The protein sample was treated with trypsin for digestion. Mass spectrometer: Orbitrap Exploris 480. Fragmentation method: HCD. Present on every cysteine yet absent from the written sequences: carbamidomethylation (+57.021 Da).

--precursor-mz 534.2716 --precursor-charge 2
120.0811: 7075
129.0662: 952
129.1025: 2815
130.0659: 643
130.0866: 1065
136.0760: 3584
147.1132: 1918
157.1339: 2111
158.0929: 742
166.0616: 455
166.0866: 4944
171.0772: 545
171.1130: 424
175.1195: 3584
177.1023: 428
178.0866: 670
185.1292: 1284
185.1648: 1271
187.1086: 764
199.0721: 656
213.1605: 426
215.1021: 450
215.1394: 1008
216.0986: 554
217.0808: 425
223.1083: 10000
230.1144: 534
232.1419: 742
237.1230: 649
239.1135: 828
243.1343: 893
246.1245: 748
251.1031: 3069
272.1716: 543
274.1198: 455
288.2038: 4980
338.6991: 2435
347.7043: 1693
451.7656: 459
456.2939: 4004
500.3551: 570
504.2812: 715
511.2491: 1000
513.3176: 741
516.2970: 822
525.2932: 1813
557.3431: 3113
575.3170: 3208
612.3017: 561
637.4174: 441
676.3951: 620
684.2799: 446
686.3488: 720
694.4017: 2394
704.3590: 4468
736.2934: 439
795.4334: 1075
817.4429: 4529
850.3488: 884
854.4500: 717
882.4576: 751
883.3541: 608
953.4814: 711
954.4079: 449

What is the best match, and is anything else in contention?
{"SYLEATDLR": "confident, 99%"}

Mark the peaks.
136.0760 -> imm. Y | 158.0929 -> y(1)-NH3 | 175.1195 -> y(1) | 223.1083 -> a(2) | 251.1031 -> b(2) | 288.2038 -> y(2) | 504.2812 -> y(4) | 575.3170 -> y(5) | 686.3488 -> y(6)-H2O | 704.3590 -> y(6) | 817.4429 -> y(7)